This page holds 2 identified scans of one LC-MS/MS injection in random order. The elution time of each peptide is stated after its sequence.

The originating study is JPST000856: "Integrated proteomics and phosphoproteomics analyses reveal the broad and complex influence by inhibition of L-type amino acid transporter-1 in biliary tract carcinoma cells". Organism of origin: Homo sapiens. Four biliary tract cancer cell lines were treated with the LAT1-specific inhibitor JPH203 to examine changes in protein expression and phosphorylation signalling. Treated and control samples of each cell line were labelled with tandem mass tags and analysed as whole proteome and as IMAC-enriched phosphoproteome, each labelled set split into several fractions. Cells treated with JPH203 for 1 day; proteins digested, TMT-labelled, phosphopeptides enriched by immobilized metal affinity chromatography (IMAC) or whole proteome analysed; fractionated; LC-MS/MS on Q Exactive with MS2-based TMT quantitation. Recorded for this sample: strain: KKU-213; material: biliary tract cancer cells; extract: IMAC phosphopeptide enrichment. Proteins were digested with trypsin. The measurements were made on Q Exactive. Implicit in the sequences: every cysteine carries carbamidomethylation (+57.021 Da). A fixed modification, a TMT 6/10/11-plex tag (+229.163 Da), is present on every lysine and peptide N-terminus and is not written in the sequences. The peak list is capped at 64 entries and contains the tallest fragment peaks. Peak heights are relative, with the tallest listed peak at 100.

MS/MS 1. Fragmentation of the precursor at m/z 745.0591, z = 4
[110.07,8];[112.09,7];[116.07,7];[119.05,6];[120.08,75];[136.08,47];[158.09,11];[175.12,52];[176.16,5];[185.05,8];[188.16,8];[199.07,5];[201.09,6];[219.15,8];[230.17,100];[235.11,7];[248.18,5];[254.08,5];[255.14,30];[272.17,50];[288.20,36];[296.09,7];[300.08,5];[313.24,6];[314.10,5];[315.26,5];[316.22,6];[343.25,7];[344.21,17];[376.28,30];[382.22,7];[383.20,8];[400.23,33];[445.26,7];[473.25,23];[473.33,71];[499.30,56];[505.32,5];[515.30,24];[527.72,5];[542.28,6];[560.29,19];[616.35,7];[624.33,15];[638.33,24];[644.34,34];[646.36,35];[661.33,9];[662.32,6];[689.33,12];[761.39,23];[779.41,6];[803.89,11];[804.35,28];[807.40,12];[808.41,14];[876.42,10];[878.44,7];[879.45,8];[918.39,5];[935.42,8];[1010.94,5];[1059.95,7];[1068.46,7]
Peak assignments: Imm-R-NH3 (112.09) | Imm-F (120.08) | y1-NH3 (158.09) | y1 (175.12) | cleaved tag (230.17) | y2-NH3 (255.14) | y2 (272.17) | a1 (316.22) | b1 (344.21) | y3-H2O (382.22) | y3-NH3 (383.20) | y3 (400.23) | a2 (445.26) | b2 (473.25) | y4 (499.30) | b3-H2O (542.28) | b3 (560.29) | b7++ (638.33) | y5 (646.36) | b4 (689.33) | y6 (761.39) | b10-H3PO4++ (803.89) | b5 (804.35) | y7 (876.42) | b6 (918.39)
ID: NESEDNKFS(ph)DDS(ph)DDDFVQPR (99%)
tR = 64.6 min

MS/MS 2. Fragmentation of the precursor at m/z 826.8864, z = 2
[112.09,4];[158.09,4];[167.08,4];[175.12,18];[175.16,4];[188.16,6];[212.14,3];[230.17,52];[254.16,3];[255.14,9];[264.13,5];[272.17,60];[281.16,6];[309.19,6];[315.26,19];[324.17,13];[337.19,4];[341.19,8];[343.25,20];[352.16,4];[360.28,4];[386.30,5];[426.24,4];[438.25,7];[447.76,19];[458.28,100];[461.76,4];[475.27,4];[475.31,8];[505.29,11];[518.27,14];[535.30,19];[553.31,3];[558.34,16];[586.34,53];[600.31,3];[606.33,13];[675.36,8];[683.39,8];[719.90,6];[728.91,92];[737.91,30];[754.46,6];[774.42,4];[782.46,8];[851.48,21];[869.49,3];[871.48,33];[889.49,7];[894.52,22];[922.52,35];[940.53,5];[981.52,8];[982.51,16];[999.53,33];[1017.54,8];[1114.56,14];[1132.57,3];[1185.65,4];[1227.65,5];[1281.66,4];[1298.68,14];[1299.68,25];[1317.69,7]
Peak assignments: Imm-R-NH3 (112.09) | y1-NH3 (158.09) | y1 (175.12) | cleaved tag (230.17) | y2-H2O (254.16) | y2-NH3 (255.14) | y2 (272.17) | a1 (315.26) | y3-H3PO4 (341.19) | b1 (343.25) | y4-H3PO4 (438.25) | b2 (458.28) | y5-H3PO4 (535.30) | a3 (558.34) | b3 (586.34) | y6-H3PO4 (606.33) | b4 (683.39) | a5 (754.46) | b5 (782.46) | b6-H3PO4 (851.48) | b7-H3PO4 (922.52)
ID: LDQPVS(ph)APPS(ph)PR (99%)
tR = 54.0 min